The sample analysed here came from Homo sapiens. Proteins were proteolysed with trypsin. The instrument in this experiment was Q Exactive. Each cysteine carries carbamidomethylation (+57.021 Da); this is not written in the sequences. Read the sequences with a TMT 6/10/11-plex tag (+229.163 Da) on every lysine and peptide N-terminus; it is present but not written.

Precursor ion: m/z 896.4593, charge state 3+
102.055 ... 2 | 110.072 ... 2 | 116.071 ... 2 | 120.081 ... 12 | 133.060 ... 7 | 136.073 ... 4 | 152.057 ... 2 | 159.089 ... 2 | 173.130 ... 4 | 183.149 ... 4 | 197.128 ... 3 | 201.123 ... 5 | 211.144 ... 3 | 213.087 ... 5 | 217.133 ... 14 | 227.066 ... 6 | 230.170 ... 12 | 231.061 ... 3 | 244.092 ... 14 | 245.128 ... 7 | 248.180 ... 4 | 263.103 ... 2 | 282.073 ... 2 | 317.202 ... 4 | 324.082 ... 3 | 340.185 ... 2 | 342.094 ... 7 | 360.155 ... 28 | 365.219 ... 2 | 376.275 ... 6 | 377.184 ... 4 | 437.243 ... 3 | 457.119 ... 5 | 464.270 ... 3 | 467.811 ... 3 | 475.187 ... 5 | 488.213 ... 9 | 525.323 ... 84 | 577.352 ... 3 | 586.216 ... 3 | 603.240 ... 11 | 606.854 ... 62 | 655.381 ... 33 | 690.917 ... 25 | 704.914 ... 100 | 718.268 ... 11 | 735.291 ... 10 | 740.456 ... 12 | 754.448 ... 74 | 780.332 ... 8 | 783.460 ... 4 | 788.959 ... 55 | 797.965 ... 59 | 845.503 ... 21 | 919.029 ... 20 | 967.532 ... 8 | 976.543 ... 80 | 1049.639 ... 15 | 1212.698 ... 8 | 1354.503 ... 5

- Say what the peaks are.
  704.914 is b8^2 | 525.323 is b5^2 | 976.543 is b13^2 | 754.448 is b9^2 | 606.854 is b6^2 | 797.965 is b10^2 | 788.959 is b10-18^2 | 655.381 is b7^2 | 360.155 is internal-DPF | 845.503 is b11-18^2 | 919.029 is b12^2 | 1049.639 is b5 | 244.092 is internal-DQ | 217.133 is internal-PF-28 | 230.170 is intact tag | 120.081 is imm(F) | 718.268 is y6-18 | 603.240 is internal-PFDQD | 488.213 is internal-PFDQ | 1212.698 is b6 | 967.532 is b13-18^2 | 245.128 is internal-PF | 213.087 is internal-DP | 201.123 is internal-SI | 173.130 is internal-SI-28 | 317.202 is b1 | 577.352 is b3 | 197.128 is internal-PV | 464.270 is b2 | 467.811 is b4^2 | 231.061 is y2-18 | 263.103 is internal-FD | 102.055 is imm(E)

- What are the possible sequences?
  SFIKDYPVVSIEDPFDQDD
Assignment confidence: almost certain
Next best: -

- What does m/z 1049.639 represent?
  m/z 1049.639 is b5: the first 5 residues (SFIKD), charge 1+.

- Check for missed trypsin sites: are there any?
  The number of missed sites is 1: after K4.

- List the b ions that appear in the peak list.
  b1, b2, b3, b4, b5, b6, b7, b8, b9, b10, b12 and b13.